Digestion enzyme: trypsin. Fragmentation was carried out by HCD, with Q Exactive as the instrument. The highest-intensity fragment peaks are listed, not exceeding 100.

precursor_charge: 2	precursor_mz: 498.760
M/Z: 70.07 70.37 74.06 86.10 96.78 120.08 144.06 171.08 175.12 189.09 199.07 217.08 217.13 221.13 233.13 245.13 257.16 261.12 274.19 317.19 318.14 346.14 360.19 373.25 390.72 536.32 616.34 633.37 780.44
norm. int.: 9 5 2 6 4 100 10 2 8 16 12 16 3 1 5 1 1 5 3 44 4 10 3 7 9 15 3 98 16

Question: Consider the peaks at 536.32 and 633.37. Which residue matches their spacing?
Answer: Observed difference: 97.05. Matching residue: proline (P). Residue mass: 97.05.

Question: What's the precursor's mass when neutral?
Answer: From (m/z − 1.00728) × 2 we get 995.505 Da.

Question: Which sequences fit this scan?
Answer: DTFPYVVR
ID confidence: very strong, 99%
Alternatives: nothing close

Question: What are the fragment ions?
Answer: P immonium at 70.07; T immonium at 74.06; F immonium at 120.08; y1 at 175.12; a2 at 189.09; b2-H2O at 199.07; b2 at 217.08; int(FP-CO) at 217.13; int(PY-CO) at 233.13; int(FP) at 245.13; y2-NH3 at 257.16; int(PY) at 261.12; y2 at 274.19; y5 2+ at 317.19; b3-H2O at 346.14; int(PYV) at 360.19; y3 at 373.25; y6 2+ at 390.72; y4 at 536.32; y5-NH3 at 616.34; y5 at 633.37; y6 at 780.44

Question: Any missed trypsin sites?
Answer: None were missed.

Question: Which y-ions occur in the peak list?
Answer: y1, y2, y3, y4, y5 and y6.